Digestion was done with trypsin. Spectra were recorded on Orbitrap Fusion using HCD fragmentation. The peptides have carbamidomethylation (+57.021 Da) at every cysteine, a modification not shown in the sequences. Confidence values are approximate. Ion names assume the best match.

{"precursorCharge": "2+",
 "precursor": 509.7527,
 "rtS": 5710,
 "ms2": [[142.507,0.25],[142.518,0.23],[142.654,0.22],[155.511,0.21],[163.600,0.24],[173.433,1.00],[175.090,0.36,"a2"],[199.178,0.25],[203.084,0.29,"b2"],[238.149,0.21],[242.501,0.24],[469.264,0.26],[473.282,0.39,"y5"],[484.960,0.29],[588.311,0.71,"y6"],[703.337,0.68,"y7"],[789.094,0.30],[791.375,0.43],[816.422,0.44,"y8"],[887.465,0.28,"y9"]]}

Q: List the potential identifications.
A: MALDN(deam)GGLAR 0.99

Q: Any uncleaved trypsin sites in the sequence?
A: Zero missed sites.

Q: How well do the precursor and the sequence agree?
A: Calculated m/z: 509.7529; error: -0.5 ppm.